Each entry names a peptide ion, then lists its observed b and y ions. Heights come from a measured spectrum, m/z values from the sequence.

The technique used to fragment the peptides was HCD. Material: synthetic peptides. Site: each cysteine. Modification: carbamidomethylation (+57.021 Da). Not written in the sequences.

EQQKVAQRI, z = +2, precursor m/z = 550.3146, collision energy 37
258.108 21 b2
288.203 9 y2
357.735 4 y6^2
386.167 4 b3
416.262 15 y3
421.764 2 y7^2
484.767 23 b8^2
487.299 100 y4
586.367 98 y5
613.330 3 b5
714.462 60 y6
842.521 46 y7

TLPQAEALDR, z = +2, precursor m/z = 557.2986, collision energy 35
175.119 27 y1
215.139 11 b2
290.146 4 y2
401.706 1 y7^2
403.230 6 y3
450.233 97 y8^2
474.267 24 y4
603.310 20 y5
674.347 100 y6
802.405 41 y7
899.458 90 y8

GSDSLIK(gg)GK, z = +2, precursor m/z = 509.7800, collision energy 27
145.061 4 b2
147.113 14 y1
204.134 9 y2
260.088 3 b3
347.120 6 b4
446.272 16 y3
460.204 5 b5
559.356 100 y4
672.440 10 y5
759.472 11 y6
815.426 4 b7
874.499 9 y7

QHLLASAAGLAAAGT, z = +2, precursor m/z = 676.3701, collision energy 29
120.066 8 y1
177.087 16 y2
266.125 13 b2
319.161 9 y4
361.203 5 b7^2
379.209 18 b3
390.198 5 y5
396.722 9 b8^2
425.233 42 b9^2
481.775 100 b10^2
492.293 6 b4
517.293 95 b11^2
552.812 26 b12^2
560.304 2 y7
563.330 13 b5
588.330 3 b13^2
616.841 1 b14^2
650.362 5 b6
721.399 9 b7
792.436 16 b8
849.458 93 b9
962.542 25 b10
1033.579 20 b11
1086.615 4 y13
1104.616 15 b12
1175.653 3 b13

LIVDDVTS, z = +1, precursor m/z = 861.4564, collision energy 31
207.098 13 y2
227.175 100 b2
326.244 22 b3
441.271 18 b4
556.298 57 b5
655.366 10 b6
756.414 5 b7

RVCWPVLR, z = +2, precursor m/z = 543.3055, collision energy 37
175.119 100 y1
256.177 3 b2
288.203 5 y2
301.647 12 b4^2
350.173 9 b5^2
387.271 2 y3
416.207 12 b3
484.324 24 y4
602.287 47 b4
670.404 15 y5
699.340 3 b5
798.408 41 b6
830.434 31 y6
911.492 19 b7
929.503 28 y7

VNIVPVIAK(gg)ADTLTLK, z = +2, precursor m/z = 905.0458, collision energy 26
147.113 1 y1
214.119 15 b2
260.197 1 y2
327.203 66 b3
361.245 2 y3
426.271 28 b4
523.324 1 b5
575.376 2 y5
594.353 2 y10^2
622.392 2 b6
690.403 2 y6
692.414 56 y12^2
735.476 3 b7
741.948 16 y13^2
761.440 3 y7
798.490 3 y14^2
806.513 2 b8
1003.578 6 y8
1048.651 2 b9
1074.615 13 y9
1119.688 1 b10
1187.699 7 y10
1286.768 2 y11
1383.821 100 y12
1482.889 3 y13
1595.973 1 y14

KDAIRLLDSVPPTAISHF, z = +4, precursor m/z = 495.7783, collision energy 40
166.086 70 y1
244.129 12 b2
252.134 16 y4^2
292.679 3 b5^2
303.145 100 y2
315.166 5 b3
338.177 9 y6^2
349.221 3 b6^2
386.703 15 y7^2
390.177 73 y3
405.763 17 b7^2
428.250 2 b4
435.229 26 y8^2
463.277 41 b8^2
493.284 7 b14^3
503.261 20 y4
506.793 76 b9^2
528.280 2 y10^2
556.327 28 b10^2
574.298 27 y5
584.352 7 b5
675.346 17 y6
697.436 5 b6
772.399 24 y7
810.520 6 b7
869.452 3 y8
925.547 26 b8
1012.579 31 b9
1111.647 8 b10

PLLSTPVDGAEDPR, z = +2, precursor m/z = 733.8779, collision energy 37
175.119 8 y1
211.144 40 b2
272.172 100 y2
324.228 9 b3
387.199 1 y3
411.260 3 b4
644.300 18 y6
759.327 6 y7
858.395 2 y8
955.448 29 y9
1056.496 4 y10
1143.528 11 y11
1256.612 8 y12

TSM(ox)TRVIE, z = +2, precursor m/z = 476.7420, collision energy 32
148.060 71 y1
189.087 47 b2
261.145 22 y2
297.139 27 b5^2
336.122 3 b3
346.673 18 b6^2
360.213 2 y3
382.702 3 y6^2
403.215 3 b7^2
426.218 7 y7^2
516.314 17 y4
593.271 43 b5
617.362 100 y5
692.340 67 b6
764.397 97 y6
805.424 19 b7
851.429 36 y7